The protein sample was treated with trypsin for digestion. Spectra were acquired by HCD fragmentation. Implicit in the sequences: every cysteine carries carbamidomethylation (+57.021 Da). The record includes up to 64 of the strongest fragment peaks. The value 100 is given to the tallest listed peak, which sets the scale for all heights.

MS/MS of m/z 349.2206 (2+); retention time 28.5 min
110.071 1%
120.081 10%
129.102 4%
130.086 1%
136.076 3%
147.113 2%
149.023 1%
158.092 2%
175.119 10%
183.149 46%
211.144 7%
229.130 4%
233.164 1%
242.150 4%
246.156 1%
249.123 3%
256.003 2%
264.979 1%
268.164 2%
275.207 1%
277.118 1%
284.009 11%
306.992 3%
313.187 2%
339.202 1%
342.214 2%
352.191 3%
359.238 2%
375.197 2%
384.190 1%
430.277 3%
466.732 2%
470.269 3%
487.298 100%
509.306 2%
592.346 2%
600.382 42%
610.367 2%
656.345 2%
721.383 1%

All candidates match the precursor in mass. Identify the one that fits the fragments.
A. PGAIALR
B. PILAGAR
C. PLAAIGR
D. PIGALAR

Chosen: D (PIGALAR). Series b and y, matched ions: 4 for A, 5 for B, 4 for C and 9 for D.

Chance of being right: 0.99
Peak identities: 158.09 -> y1-NH3; 175.12 -> y1; 183.15 -> a2; 211.14 -> b2; 229.13 -> y2-NH3; 242.15 -> int(IGA); 246.16 -> y2; 268.16 -> b3; 313.19 -> int(GALA); 339.20 -> b4; 342.21 -> y3-NH3; 359.24 -> y3; 430.28 -> y4; 470.27 -> y5-NH3; 487.30 -> y5; 600.38 -> y6